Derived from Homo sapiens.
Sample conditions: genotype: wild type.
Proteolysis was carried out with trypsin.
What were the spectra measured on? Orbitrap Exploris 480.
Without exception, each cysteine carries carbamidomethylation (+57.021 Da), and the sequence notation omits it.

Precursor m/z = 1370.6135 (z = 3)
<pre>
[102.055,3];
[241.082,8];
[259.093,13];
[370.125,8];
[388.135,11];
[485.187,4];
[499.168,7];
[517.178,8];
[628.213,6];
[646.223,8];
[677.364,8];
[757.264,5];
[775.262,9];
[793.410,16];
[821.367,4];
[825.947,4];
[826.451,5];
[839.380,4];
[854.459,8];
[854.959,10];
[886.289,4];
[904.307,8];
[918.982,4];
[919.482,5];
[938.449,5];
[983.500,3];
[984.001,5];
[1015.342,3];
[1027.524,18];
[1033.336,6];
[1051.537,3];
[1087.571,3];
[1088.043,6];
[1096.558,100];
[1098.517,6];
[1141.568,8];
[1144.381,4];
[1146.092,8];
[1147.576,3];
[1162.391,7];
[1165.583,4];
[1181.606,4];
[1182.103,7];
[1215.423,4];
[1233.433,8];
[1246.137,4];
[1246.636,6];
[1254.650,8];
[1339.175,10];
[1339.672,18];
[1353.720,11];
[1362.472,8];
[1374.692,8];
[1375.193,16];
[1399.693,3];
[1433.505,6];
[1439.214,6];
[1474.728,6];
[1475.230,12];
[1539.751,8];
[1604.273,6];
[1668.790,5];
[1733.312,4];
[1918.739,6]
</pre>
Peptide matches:
* EEEEEEEEEAEAGEEAVPEEEGPTVVLNPHPSLGYKE - high
Modified residues: none | Formula: C174H261N41O74 | Calculated mass: 4108.7920 Da | Precursor error: +6.5 ppm | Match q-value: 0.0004 | From protein: Chromogranin-A (CHGA, P10645) | Position in protein: 228-264 | Taxon: Homo sapiens | Precursor neutral mass: 4108.819 Da | Cleavage: one end was not made by the enzyme | Order taken from the database: G13-E14, P18-E19, P23-V25, P29-H30, P31-E37
Fragment matches: 102.06 (a1) | 241.08 (b2-H2O) | 259.09 (b2) | 370.13 (b3-H2O) | 388.14 (b3) | 485.19 (int. PEEE) | 499.17 (b4-H2O) | 517.18 (b4) | 628.21 (b5-H2O) | 646.22 (b5) | 677.36 (y12++) | 757.26 (b6-H2O) | 775.26 (b6) | 793.41 (y7) | 825.95 (y15++) | 826.45 (y15++ isotope) | 854.46 (y16++) | 854.96 (y16++ isotope) | 886.29 (b7-H2O) | 904.31 (b7) | 918.98 (y17++) | 919.48 (y17++ isotope) | 983.50 (y18++) | 984.00 (y18++ isotope) | 1015.34 (b8-H2O) | 1027.52 (y9) | 1088.04 (y20-NH3++) | 1096.56 (y20++) | 1141.57 (y10) | 1144.38 (b9-H2O) | 1146.09 (y21++) | 1162.39 (b9) | 1181.61 (y22++) | 1182.10 (y22++ isotope) | 1215.42 (b10-H2O) | 1233.43 (b10) | 1246.14 (y23++) | 1246.64 (y23++ isotope) | 1254.65 (y11) | 1339.18 (y25++) | 1339.67 (y25++ isotope) | 1353.72 (y12) | 1362.47 (b11) | 1374.69 (y26++) | 1375.19 (y26++ isotope) | 1433.51 (b12) | 1439.21 (y27++) | 1474.73 (y28++) | 1475.23 (y28++ isotope) | 1918.74 (b17)